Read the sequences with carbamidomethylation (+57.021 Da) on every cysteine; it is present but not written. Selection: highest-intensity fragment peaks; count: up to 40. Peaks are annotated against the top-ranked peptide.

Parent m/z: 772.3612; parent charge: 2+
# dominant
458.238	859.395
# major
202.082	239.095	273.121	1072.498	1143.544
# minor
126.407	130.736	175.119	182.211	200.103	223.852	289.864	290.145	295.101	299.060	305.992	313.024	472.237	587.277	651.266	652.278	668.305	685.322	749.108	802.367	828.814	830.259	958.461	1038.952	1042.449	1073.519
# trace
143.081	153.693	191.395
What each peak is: 175.119 y1 +R, 290.145 y2 +D, 458.238 y4 +PA, 587.277 y5 +E, 802.367 y7 +SQ, 859.395 y8 +G, 958.461 y9 +V, 1072.498 y10 +N, 1143.544 y11 +A, 202.082 b2 +SN, 273.121 b3 +A, 685.322 b7, 668.305 b7-17, 200.103 int(AQ)
ID: SNAQANVGSQEPADR (99%)
PTMs: none; Chemical formula: C60H98N22O26; Monoisotopic mass: 1542.7023 Da; Mass error: +3.6 ppm; Explained intensity: 68%; Bond coverage: 11 of 14; Species: Homo sapiens; Measured neutral mass: 1542.708 Da; Order not shown by the fragments: S1-N2, S9-Q10, P12-A13

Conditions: Species sampled: Homo sapiens. Fragmentation | HCD.